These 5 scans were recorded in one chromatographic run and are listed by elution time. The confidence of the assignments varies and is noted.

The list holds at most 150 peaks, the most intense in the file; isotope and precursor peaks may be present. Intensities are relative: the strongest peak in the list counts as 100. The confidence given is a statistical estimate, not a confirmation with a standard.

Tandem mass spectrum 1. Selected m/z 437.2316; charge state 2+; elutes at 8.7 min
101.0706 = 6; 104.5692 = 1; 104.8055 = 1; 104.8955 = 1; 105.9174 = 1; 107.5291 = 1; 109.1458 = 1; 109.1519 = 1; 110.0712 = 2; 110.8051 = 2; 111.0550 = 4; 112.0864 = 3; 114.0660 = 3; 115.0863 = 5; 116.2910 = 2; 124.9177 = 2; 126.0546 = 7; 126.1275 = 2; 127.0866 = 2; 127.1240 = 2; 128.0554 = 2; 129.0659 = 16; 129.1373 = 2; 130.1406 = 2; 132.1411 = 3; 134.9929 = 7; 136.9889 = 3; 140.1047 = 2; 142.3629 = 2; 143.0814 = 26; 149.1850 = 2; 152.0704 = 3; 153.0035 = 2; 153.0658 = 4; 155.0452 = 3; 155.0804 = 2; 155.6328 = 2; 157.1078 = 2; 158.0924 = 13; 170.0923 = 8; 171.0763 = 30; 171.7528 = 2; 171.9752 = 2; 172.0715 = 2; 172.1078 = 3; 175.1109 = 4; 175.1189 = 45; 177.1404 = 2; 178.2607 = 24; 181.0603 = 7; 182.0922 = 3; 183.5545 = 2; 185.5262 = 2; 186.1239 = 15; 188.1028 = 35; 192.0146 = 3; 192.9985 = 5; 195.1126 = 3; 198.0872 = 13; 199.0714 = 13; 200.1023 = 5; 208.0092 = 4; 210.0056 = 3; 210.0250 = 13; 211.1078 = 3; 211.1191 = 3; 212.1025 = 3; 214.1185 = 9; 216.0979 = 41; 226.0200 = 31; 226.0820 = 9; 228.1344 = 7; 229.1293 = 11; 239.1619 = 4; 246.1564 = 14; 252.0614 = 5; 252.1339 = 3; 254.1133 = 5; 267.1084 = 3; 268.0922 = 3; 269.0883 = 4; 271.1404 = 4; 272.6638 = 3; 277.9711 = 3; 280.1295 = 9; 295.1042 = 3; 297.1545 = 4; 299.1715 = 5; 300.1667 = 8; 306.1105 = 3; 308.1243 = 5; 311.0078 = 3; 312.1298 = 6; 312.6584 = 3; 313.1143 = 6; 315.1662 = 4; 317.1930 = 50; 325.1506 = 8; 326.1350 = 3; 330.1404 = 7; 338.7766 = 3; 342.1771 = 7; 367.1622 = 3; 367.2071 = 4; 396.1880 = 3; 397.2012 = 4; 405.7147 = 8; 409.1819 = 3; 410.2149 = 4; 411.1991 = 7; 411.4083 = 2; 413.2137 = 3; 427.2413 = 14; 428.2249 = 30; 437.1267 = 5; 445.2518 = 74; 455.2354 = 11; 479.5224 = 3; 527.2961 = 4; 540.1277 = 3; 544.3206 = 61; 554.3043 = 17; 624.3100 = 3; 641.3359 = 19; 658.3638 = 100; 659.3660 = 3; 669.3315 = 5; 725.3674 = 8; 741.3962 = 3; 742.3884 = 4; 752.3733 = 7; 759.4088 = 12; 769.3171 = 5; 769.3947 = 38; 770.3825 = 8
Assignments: none made
Peptide: no confident match

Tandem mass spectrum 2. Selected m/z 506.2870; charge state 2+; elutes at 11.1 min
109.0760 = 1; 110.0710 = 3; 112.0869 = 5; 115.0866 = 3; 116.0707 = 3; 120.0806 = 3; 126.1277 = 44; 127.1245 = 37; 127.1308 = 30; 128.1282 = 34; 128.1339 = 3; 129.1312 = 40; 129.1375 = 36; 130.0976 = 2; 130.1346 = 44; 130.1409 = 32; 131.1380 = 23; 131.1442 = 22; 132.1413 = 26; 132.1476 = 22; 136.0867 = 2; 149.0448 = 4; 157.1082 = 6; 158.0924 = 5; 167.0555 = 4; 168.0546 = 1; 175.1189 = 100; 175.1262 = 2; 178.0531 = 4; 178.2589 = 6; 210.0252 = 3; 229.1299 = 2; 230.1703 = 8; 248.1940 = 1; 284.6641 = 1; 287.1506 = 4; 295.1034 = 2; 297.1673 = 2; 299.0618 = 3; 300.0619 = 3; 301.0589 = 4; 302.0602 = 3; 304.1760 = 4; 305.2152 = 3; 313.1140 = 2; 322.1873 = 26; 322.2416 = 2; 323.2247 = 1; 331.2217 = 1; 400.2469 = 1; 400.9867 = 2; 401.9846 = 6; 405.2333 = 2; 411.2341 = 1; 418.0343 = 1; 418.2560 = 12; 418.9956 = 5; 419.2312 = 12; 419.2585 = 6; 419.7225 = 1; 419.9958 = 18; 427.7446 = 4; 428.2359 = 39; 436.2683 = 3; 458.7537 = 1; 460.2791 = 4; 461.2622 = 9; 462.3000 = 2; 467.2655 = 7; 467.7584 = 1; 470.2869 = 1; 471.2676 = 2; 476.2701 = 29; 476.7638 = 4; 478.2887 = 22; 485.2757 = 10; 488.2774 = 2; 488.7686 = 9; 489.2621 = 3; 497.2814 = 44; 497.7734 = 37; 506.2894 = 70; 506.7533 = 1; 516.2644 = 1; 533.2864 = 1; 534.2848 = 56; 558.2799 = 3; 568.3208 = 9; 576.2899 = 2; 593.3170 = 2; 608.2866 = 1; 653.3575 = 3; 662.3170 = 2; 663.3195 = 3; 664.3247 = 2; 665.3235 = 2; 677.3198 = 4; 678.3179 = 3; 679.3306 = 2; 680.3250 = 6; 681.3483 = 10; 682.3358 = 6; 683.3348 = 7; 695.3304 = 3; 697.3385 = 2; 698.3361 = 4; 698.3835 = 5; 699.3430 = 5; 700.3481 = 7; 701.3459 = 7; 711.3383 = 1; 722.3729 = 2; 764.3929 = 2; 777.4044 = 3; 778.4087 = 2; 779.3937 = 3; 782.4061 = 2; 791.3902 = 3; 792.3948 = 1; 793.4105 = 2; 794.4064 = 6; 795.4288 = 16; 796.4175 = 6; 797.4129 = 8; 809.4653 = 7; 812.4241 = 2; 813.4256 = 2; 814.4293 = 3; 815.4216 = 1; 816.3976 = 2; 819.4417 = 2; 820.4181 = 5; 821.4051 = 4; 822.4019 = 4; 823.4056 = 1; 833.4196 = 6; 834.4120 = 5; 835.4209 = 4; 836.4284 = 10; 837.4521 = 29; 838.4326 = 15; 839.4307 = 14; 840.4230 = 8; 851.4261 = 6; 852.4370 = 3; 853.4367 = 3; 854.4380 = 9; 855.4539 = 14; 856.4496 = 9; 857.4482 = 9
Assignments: none made
Peptide: no confident match

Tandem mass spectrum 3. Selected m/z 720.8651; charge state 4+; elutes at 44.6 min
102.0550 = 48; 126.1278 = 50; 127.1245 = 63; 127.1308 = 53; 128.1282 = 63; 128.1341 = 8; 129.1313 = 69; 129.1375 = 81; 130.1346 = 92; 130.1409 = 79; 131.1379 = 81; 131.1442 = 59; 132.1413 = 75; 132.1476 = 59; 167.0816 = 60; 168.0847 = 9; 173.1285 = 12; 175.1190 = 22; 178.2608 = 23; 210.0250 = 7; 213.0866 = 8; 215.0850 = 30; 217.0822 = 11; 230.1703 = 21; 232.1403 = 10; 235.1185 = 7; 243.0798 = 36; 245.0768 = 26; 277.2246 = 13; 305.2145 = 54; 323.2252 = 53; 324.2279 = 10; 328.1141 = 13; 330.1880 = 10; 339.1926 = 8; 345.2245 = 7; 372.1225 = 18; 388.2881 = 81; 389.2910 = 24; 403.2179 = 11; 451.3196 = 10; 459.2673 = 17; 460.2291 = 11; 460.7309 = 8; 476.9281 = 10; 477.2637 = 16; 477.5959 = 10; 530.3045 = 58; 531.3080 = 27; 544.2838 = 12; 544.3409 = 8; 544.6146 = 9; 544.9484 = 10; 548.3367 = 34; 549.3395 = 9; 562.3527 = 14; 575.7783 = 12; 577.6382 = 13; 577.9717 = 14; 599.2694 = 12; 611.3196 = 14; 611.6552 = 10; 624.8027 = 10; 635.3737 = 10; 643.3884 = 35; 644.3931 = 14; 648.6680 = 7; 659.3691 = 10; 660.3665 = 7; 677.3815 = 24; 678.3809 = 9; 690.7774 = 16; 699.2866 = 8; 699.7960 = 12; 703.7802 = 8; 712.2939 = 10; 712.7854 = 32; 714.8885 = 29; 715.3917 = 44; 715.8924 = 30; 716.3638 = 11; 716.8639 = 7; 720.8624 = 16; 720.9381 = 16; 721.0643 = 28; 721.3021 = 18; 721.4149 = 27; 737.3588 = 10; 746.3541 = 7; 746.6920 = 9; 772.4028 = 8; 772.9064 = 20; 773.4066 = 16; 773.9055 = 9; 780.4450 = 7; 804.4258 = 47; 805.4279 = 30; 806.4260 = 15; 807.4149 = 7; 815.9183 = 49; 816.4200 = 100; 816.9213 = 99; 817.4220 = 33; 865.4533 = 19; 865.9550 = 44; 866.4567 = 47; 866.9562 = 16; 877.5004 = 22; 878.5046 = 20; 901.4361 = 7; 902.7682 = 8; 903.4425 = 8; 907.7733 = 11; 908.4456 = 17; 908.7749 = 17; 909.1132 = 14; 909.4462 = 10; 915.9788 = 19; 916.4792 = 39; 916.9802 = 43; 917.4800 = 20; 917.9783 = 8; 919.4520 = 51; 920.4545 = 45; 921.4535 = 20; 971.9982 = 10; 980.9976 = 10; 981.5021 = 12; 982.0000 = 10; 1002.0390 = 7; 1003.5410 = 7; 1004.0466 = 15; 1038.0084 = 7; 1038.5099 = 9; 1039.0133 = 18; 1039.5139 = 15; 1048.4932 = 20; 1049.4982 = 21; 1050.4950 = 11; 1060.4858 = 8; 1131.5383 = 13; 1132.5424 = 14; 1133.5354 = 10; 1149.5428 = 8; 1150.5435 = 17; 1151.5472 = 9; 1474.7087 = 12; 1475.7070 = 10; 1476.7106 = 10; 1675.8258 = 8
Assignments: none made
Peptide: no confident match

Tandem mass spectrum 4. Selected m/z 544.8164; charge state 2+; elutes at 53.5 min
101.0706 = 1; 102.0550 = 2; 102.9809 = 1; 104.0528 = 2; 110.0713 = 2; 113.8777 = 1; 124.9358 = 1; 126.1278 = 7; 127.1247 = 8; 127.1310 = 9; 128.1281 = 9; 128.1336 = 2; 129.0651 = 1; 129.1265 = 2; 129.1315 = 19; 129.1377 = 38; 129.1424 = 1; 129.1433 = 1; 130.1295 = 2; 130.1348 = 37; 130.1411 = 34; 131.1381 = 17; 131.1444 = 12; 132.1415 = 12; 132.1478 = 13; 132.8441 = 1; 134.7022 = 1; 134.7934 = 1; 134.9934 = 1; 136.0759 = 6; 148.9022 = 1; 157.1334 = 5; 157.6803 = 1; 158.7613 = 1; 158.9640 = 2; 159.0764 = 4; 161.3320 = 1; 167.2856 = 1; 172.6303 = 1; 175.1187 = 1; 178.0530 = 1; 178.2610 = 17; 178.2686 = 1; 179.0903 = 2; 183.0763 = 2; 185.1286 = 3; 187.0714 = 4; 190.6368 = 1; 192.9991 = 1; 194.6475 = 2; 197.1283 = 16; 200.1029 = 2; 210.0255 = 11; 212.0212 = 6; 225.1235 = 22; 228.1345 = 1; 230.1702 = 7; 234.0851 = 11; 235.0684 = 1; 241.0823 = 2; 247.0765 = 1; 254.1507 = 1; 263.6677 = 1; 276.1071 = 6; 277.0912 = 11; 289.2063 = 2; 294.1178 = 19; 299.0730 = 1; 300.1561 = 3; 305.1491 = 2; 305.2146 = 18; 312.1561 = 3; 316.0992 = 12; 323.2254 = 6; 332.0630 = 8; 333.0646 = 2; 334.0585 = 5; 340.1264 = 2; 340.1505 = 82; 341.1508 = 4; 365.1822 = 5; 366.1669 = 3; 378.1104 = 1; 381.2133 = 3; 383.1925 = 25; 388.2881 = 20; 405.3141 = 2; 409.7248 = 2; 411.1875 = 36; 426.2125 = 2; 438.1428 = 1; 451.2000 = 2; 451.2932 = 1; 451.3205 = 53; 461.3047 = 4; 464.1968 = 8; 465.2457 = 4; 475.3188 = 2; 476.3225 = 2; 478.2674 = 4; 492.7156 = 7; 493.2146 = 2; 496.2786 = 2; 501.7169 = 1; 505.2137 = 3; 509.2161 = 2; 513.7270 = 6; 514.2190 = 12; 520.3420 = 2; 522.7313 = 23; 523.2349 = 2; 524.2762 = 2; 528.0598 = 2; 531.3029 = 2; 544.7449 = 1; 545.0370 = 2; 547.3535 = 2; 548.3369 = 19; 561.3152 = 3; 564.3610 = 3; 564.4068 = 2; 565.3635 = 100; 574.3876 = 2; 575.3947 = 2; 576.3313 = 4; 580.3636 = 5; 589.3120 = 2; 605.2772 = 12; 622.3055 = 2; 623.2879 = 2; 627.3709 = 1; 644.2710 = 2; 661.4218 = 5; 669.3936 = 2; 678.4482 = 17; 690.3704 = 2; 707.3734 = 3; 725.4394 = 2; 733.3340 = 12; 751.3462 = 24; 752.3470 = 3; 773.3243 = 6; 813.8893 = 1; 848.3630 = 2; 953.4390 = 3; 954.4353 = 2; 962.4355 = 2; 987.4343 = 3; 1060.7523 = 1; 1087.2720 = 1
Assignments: none made
Peptide: unidentified

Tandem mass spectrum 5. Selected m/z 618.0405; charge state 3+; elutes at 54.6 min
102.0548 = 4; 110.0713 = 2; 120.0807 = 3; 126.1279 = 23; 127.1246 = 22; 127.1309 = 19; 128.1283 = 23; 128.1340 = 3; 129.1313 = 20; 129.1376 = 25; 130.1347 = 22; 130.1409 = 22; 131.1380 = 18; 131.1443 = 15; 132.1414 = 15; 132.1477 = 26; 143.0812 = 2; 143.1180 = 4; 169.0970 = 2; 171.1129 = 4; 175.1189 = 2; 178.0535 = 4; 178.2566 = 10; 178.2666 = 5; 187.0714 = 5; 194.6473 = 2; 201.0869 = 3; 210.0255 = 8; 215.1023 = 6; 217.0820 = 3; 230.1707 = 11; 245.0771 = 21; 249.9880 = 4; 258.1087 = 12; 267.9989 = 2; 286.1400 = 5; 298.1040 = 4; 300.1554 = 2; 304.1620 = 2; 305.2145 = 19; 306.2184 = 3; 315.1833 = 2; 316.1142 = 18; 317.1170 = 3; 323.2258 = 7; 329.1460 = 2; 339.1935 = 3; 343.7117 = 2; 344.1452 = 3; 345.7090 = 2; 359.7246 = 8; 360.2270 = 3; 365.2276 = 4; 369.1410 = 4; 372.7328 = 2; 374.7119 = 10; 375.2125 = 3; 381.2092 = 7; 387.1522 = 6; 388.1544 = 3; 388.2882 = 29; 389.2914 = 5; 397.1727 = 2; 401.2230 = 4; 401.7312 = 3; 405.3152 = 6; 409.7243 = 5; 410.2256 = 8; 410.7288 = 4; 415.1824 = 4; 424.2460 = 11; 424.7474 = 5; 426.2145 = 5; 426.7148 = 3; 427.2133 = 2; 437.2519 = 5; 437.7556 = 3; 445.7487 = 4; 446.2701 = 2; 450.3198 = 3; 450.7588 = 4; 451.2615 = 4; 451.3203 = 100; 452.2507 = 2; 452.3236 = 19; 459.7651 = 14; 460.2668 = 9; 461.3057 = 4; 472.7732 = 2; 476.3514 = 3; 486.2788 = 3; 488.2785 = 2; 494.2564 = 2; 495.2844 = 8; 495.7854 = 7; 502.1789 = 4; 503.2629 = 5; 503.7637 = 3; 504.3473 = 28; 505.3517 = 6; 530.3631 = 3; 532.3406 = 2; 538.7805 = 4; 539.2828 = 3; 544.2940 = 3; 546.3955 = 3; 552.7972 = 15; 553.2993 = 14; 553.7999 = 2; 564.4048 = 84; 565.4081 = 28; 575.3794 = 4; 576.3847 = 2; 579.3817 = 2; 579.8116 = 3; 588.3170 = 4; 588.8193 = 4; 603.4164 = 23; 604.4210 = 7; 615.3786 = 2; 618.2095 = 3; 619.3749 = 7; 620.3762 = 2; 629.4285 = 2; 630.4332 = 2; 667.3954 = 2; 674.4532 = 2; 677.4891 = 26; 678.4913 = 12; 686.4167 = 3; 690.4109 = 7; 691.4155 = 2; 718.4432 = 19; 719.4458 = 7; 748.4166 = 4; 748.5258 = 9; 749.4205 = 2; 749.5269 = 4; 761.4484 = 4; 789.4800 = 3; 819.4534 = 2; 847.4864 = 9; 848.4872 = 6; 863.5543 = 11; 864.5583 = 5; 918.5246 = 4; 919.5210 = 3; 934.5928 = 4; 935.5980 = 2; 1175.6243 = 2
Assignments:
451.3203,y1
564.4048,y2
677.4891,y3
748.5258,y4
863.5543,y5
748.4166,b4
1175.6243,b8
546.3955,y2-H2O
300.1554,int. IDA
305.2145,whole tag
126.1279,reporter ion
127.1246,reporter ion
127.1309,reporter ion
128.1283,reporter ion
128.1340,reporter ion
129.1313,reporter ion
129.1376,reporter ion
130.1347,reporter ion
130.1409,reporter ion
131.1380,reporter ion
131.1443,reporter ion
132.1414,reporter ion
132.1477,reporter ion
306.2184,whole tag+i
452.3236,y1+i
565.4081,y2+i
678.4913,y3+i
749.4205,b4+i
749.5269,y4+i
864.5583,y5+i
Peptide: [+304.2071]-DLQSQIDALIK[+304.2071]
Probability correct: 90%

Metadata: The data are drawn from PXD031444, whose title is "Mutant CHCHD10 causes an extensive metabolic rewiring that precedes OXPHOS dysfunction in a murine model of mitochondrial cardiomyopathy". Sample source (organism): Mus musculus. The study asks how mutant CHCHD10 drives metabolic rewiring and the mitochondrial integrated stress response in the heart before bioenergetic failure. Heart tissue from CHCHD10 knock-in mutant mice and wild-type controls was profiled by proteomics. Experimental condition: material: heart. Protease for the digest: trypsin. Which instrument and fragmentation? Orbitrap Fusion Lumos and HCD.